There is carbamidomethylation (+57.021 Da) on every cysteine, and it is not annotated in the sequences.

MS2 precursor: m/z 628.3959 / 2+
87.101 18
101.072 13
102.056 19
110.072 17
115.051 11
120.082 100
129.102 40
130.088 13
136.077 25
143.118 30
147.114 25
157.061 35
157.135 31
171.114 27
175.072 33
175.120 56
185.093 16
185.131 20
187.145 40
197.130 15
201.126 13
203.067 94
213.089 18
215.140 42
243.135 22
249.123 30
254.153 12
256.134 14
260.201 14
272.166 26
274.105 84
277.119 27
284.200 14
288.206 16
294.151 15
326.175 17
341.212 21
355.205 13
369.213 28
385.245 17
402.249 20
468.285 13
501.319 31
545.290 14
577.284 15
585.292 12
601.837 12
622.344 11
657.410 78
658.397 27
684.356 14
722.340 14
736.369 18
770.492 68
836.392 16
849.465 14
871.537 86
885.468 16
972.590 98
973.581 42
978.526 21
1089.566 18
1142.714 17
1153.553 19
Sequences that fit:
- LGITTIK(fo)VNIR: 90%
Modified residues: formylation on K7 | Elemental formula: C56H102N16O16 | Error: +9.0 ppm | Intensity explained: 31% | Bonds covered: 10 of 10 | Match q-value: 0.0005 | From protein: Glycine amidinotransferase, mitochondrial (GATM, P50440) | Protein positions: 386-396 | Stretches of unproven order: none
Matched peaks:
87.101 18 [unknown]
101.072 13 [unknown]
102.056 19 [unknown]
110.072 17 [unknown]
115.051 11 [unknown]
120.082 100 [unknown]
129.102 40 [unknown]
130.088 13 [unknown]
136.077 25 [unknown]
143.118 30 [a2+]
147.114 25 [unknown]
157.061 35 [unknown]
157.135 31 [unknown]
171.114 27 [b2+]
175.072 33 [unknown]
175.120 56 [y1+]
185.093 16 [unknown]
185.131 20 [unknown]
187.145 40 [unknown]
197.130 15 [unknown]
201.126 13 [unknown]
203.067 94 [unknown]
213.089 18 [unknown]
215.140 42 [unknown]
243.135 22 [unknown]
249.123 30 [unknown]
254.153 12 [unknown]
256.134 14 [unknown]
260.201 14 [unknown]
272.166 26 [unknown]
274.105 84 [unknown]
277.119 27 [unknown]
284.200 14 [b3+]
288.206 16 [y2+]
294.151 15 [unknown]
326.175 17 [unknown]
341.212 21 [unknown]
355.205 13 [unknown]
369.213 28 [unknown]
385.245 17 [b4+]
402.249 20 [y3+]
468.285 13 [b5-H2O+]
501.319 31 [y4+]
545.290 14 [unknown]
577.284 15 [unknown]
585.292 12 [unknown]
601.837 12 [unknown]
622.344 11 [unknown]
657.410 78 [y5+]
658.397 27 [unknown]
684.356 14 [unknown]
722.340 14 [unknown]
736.369 18 [unknown]
770.492 68 [y6+]
836.392 16 [unknown]
849.465 14 [unknown]
871.537 86 [y7+]
885.468 16 [unknown]
972.590 98 [y8+]
973.581 42 [unknown]
978.526 21 [unknown]
1089.566 18 [unknown]
1142.714 17 [y10+]
1153.553 19 [unknown]

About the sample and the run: Derived from Homo sapiens. Experimental condition: material: kidney biopsy, formalin-fixed paraffin-embedded; clinical group: focal segmental glomerulosclerosis (children). Proteolytic enzyme: trypsin. The fragmentation method was HCD, and the measurements were made on Q Exactive HF.